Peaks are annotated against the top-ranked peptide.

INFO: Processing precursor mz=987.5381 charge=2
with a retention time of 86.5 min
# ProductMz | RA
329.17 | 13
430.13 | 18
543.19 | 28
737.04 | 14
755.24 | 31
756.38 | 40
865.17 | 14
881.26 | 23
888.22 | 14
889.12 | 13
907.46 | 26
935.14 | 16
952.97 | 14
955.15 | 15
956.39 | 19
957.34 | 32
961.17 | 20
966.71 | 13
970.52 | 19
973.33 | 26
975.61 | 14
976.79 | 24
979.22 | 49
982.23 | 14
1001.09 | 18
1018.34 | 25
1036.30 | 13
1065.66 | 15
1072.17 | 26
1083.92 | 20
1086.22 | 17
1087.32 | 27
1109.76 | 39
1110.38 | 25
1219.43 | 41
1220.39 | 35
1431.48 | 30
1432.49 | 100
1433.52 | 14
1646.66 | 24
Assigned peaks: 888.22 (y8), 1219.43 (y11 +AFL), 1431.48 (y13 +PD), 329.17 (b1 +(tmt)-V), 430.13 (b2 +T), 543.19 (b3 +L), 755.24 (b5 +PD), 973.33 (b7 +AF), 956.39 (b7-NH3), 979.22 (prec-NH3++), 1220.39 (y11 isotope)
Candidate: (tmt)-VTLPDAFLPAQVC(cam)SAR
How sure: probable, 90%
PTMs: a TMT 6/10/11-plex tag on the N-terminus and carbamidomethylation on C13
Molecular formula: C85[13C]4H145N22[15N]O25S
Calculated mass: 1973.0607 Da
Matched intensity: 31%
Bonds covered: 6 of 15
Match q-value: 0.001
Observed mass: 1973.062 Da
Stretches of unproven order: P4-D5, A6-F7, P9-R16

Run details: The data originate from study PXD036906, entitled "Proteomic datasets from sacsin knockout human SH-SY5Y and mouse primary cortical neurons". The analysed material came from Mus musculus. Peptides were generated by digestion with trypsin. Fragment ions were generated by CID. Fragment m/z values are accurate only to about 0.5.